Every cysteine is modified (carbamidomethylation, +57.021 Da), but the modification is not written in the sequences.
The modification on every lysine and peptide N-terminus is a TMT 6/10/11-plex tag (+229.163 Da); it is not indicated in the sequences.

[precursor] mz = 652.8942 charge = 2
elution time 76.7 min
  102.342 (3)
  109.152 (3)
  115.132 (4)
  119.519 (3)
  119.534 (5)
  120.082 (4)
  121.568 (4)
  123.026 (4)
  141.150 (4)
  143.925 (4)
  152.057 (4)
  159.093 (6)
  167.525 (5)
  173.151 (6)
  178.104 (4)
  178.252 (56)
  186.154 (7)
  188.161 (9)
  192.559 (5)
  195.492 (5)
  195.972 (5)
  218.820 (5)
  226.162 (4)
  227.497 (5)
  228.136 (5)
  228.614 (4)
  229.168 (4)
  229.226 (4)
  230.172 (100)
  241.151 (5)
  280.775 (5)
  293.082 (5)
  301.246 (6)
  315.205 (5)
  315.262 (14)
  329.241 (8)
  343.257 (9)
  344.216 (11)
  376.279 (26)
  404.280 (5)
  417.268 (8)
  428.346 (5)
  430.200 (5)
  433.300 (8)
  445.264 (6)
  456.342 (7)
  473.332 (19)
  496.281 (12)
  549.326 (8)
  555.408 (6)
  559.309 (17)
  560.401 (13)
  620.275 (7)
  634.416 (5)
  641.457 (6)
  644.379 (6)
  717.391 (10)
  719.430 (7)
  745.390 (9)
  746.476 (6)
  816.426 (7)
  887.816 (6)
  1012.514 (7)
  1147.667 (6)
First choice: NTNWAIK
Estimated probability: 0.99
Modified residues: only the fixed ones; Error: +6.5 ppm; Cleavages seen: 6 of 6; Neutral mass: 1303.774 Da; Order not shown by the fragments: none
Matched peaks:
376.28 → y1
560.40 → y3
746.48 → y4
344.22 → b1
445.26 → b2
559.31 → b3
745.39 → b4
816.43 → b5
417.27 → a2
717.39 → a4
644.38 → p-NH3^2
159.09 → W immonium
230.17 → cleaved tag

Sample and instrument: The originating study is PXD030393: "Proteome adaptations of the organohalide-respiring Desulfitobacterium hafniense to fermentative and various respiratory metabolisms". The analysed material came from Desulfitobacterium hafniense DCB-2. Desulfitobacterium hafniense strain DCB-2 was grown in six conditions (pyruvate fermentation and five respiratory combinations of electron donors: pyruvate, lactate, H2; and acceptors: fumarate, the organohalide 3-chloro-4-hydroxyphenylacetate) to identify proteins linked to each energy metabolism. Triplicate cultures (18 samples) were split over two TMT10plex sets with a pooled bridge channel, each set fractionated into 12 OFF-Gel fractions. Experimental condition: strain: DCB-2; material: cells; extract: OFF-Gel peptide fraction; fraction: 12. Peptides were produced with trypsin as the protease. MS2 spectra: HCD, acquired on Orbitrap Fusion Lumos.